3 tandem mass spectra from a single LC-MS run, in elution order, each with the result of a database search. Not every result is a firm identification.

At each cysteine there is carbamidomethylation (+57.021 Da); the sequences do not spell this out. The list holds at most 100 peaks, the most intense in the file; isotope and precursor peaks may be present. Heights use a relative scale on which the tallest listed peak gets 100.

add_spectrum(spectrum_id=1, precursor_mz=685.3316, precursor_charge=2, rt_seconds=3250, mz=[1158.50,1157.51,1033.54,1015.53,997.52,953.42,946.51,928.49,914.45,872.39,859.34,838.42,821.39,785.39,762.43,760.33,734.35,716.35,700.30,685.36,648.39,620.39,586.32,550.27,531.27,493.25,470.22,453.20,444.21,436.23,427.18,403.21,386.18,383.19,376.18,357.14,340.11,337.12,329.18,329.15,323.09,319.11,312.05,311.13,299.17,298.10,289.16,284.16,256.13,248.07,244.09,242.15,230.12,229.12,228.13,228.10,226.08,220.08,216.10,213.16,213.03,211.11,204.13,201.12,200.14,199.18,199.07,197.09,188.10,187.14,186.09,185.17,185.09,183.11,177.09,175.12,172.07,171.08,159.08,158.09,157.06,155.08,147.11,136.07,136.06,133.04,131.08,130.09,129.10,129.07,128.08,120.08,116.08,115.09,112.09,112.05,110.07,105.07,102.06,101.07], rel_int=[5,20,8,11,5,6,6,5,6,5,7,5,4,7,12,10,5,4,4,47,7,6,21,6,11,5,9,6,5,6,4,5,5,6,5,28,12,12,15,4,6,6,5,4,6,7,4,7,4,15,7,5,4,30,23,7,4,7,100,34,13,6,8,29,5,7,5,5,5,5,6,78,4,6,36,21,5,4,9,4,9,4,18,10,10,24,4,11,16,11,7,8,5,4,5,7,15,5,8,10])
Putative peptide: VLGQLHGGPSSCSA (confidence 99%)
PTMs: only the fixed ones
Monoisotopic mass: 1368.6456 Da
Peptide ends: one end was not made by the enzyme
Fragment assignments:
- 185.17: a2
- 177.09: y2
- 213.16: b2
- 133.04: immonium C(cam)
- 1157.51: y12
- 110.07: immonium H
- 762.43: b8
- 337.12: y3
- 1015.53: b11-H2O
- 101.07: immonium Q
- 159.08: y2-H2O
- 1033.54: b11
- 859.34: y9
- 648.39: b6
- 946.51: b10
- 436.23: internal GQLH
- 299.17: internal LGQ
- 319.11: y3-H2O
- 620.39: a6
- 928.49: b10-H2O
- 329.15: internal GPSS

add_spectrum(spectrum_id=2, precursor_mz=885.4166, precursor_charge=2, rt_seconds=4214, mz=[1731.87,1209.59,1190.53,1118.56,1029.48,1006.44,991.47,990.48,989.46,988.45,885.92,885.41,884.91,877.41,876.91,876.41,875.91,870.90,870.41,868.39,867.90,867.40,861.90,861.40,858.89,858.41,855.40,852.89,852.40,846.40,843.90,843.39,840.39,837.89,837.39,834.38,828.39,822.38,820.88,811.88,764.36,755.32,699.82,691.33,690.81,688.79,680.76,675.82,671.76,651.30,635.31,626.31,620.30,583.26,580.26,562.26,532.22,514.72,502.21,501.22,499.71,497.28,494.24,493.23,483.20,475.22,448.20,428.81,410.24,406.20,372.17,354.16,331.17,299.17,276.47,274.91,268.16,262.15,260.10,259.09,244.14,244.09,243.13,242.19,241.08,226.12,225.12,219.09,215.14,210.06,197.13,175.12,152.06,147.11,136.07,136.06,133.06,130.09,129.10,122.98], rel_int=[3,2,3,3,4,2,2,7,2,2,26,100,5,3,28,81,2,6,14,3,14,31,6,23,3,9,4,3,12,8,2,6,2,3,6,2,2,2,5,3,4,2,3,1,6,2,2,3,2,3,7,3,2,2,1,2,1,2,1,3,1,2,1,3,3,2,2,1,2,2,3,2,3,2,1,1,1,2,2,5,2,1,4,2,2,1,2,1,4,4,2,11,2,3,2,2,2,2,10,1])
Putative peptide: unknown

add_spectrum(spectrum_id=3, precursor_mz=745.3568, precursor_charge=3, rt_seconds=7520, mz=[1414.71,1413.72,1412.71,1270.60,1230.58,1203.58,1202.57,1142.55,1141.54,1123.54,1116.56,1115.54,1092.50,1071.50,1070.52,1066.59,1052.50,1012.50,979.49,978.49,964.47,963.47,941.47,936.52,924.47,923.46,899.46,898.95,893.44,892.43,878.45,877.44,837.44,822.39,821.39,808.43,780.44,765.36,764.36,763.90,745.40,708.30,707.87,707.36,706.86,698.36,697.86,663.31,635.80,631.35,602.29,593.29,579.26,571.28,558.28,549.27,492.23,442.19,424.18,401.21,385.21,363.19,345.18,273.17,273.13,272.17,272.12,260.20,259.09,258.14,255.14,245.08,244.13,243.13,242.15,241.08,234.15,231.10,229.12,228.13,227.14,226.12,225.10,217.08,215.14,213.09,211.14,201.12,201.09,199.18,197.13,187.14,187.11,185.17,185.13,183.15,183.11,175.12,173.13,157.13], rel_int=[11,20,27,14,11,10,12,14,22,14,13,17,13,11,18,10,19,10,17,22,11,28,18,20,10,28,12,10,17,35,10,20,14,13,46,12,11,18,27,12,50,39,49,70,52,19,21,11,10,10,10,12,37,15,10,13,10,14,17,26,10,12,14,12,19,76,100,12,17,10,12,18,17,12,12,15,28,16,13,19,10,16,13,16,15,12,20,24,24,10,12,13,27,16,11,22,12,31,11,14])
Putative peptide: EELQRGLDEAEAALESEESK at M+1 (confidence 99%)
PTMs: none
Monoisotopic mass: 2232.0394 Da
Fragment assignments:
- 272.12: internal AEA
- 821.39: y7
- 708.30: y6
- 579.26: y5
- 892.43: y8
- 923.46: b8-H2O
- 234.15: y2
- 963.47: y9
- 1141.54: b10
- 273.13: internal AEA isotope
- 1052.50: y19^2+
- 1070.52: b9
- 941.47: b8
- 259.09: b2
- 893.44: y8 isotope
- 231.10: a2
- 241.08: b2-H2O
- 571.28: b10^2+
- 1270.60: b11
- 1142.55: b10 isotope
- 1123.54: b10-H2O
- 345.18: y3-H2O
- 1092.50: y10
- 822.39: y7 isotope
- 363.19: y3
- 808.43: b7-H2O
- 964.47: y9 isotope
- 924.47: b8-H2O isotope
- 492.23: y4
- 635.80: b11^2+
- 385.21: internal EAAL

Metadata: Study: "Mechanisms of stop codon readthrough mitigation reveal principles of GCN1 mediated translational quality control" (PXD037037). Organisms in this study: Caenorhabditis elegans and Homo sapiens. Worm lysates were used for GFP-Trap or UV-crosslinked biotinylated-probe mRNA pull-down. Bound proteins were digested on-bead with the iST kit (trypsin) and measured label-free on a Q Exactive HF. Proteins were subjected to digestion with trypsin. Acquired on Q Exactive HF with HCD.